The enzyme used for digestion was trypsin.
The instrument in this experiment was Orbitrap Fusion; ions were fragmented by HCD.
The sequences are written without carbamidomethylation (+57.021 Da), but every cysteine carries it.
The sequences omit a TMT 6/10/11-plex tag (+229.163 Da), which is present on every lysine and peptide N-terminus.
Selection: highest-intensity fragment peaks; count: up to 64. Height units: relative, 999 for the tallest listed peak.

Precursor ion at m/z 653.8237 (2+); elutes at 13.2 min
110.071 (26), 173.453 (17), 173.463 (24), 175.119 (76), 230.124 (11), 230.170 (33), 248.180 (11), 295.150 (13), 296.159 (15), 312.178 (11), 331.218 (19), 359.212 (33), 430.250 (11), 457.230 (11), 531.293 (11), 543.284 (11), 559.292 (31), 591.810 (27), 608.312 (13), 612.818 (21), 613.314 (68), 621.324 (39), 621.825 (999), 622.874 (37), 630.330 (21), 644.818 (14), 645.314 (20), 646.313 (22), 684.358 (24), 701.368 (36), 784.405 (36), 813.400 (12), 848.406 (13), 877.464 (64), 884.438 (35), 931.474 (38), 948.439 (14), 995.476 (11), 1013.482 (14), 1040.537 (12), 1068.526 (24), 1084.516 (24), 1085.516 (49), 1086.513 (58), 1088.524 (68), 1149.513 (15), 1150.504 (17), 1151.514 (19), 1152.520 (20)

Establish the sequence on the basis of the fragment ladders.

The precursor sits at m/z 653.8237 with charge 2+, so the neutral mass is 1305.633 Da.

y ladder, starting at 19.018 for water plus a proton, read from the C-terminus:
y1 175.119: +156.101 = R
y2 312.178: +137.059 = H
y? 948.439: +636.261 = a gap (residues unknown)
Whole peptide (MH+) minus the last y ion: 358.20 = E with the terminal +229.16

b ladder as read from the N-terminus, with a proton (1.007) as the base:
b1 359.212: +358.205 = E with the terminal +229.16
b2 430.250: +71.038 = A
b3 559.292: +129.042 = E
b4 630.330: +71.038 = A
b5 701.368: +71.038 = A
b6 848.406: +147.038 = M(+15.99)
b7 995.476: +147.070 = F
Spacing between the final b ion and MH+ minus water: 293.15 = possibly H + R

We match the spectrum to EAEAAM(ox)FHR, calculated mass 1305.634 Da.

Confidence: high, 99%
Annotated peaks:
m/z 175.119: y1
m/z 312.178: y2
m/z 948.439: y8
m/z 359.212: b1
m/z 430.250: b2
m/z 559.292: b3
m/z 630.330: b4
m/z 701.368: b5
m/z 848.406: b6
m/z 995.476: b7
m/z 295.150: y2-NH3
m/z 684.358: y6-CH4SO
m/z 813.400: y7-CH4SO
m/z 884.438: y8-CH4SO
m/z 784.405: b6-CH4SO
m/z 931.474: b7-CH4SO
m/z 1068.526: b8-CH4SO
m/z 331.218: a1
m/z 531.293: a3
m/z 621.825: parent-CH4SO++
m/z 644.818: parent-H2O++
m/z 645.314: parent-NH3++
m/z 110.071: imm. H
m/z 230.170: intact tag